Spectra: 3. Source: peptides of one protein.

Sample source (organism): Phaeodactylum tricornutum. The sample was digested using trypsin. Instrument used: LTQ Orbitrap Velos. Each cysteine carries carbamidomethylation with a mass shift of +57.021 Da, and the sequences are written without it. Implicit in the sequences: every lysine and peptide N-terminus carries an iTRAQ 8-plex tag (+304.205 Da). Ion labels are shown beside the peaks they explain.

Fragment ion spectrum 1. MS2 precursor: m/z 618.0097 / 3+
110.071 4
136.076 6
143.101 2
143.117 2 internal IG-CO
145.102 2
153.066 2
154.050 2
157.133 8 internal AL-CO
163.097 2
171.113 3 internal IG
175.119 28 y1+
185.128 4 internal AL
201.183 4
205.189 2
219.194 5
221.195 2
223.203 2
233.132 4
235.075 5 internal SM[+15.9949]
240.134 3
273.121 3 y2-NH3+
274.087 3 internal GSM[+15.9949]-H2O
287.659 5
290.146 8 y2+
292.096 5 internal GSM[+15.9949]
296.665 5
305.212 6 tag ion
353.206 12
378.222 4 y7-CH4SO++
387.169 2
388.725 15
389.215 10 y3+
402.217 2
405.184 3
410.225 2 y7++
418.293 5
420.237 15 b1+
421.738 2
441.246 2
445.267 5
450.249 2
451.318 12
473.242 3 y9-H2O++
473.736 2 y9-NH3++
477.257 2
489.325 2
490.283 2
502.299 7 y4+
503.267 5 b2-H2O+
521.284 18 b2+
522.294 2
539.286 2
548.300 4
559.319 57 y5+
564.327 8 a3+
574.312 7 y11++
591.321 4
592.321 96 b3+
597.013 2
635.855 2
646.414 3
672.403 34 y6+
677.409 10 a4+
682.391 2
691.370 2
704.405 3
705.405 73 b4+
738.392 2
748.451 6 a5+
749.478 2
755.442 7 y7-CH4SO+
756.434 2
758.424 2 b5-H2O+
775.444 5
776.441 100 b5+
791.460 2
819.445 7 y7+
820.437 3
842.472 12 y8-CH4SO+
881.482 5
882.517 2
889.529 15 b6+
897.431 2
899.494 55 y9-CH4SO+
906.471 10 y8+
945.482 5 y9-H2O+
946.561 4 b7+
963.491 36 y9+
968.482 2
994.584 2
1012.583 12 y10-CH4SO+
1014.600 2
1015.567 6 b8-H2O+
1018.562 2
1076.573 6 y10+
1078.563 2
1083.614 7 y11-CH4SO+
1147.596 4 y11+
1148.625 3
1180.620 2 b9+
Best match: DTALAIGSM[+15.9949]LGLVDR
P(correct): 99%

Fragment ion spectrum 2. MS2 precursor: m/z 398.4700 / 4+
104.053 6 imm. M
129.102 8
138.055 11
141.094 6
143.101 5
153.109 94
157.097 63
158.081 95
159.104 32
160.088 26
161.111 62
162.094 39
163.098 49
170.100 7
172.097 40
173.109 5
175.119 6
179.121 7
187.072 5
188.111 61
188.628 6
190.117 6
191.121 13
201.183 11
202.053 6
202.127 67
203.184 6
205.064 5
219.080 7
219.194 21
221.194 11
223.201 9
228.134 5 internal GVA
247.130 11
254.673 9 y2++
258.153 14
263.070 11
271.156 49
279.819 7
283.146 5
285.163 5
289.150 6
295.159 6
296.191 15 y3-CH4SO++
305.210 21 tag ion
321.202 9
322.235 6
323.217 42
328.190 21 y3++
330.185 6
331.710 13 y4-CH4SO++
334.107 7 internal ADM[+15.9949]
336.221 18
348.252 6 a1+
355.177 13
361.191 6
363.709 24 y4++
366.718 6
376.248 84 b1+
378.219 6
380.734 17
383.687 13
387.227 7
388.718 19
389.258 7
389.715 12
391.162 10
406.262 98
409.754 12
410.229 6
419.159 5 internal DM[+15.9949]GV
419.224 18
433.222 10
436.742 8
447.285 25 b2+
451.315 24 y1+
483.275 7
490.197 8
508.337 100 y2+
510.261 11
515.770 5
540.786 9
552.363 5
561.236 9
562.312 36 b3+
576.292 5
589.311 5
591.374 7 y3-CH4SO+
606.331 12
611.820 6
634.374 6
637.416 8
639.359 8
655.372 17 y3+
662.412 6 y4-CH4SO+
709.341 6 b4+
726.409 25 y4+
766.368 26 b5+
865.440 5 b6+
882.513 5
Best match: AADM[+15.9949]GVAM[+15.9949]GK
P(correct): 90%

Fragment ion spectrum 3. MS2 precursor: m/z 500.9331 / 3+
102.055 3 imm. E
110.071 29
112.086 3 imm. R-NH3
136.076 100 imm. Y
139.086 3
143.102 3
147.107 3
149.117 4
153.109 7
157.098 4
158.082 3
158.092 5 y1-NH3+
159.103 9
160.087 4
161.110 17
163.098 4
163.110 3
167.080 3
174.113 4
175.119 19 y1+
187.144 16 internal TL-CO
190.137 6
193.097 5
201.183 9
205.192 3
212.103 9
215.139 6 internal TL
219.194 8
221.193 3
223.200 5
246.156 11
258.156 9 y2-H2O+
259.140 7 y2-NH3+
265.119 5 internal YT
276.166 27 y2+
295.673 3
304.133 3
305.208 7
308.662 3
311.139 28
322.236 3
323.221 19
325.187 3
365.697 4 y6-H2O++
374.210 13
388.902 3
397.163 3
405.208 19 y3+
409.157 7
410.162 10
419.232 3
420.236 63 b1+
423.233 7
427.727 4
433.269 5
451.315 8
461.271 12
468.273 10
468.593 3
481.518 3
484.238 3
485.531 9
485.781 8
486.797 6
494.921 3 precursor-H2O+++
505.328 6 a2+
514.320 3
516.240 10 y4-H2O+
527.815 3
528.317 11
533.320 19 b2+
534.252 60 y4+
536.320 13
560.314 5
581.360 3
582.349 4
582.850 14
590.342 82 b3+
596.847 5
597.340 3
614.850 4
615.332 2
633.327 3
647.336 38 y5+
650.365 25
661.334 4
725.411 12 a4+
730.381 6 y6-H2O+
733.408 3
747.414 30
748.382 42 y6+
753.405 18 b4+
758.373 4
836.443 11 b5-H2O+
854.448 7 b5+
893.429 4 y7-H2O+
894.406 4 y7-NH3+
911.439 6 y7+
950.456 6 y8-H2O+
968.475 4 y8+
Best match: DLGYTLEETR
P(correct): 99%

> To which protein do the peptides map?
Cation-transporting P-type ATPase N-terminal domain-containing protein (PHATRDRAFT_23629, B7GCD8).

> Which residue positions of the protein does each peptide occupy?
DTALAIGSMLGLVDR (609-623), AADMGVAMGK (689-698), DLGYTLEETR (835-844).

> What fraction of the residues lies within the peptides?
4% of the sequence (35 out of 982 residues).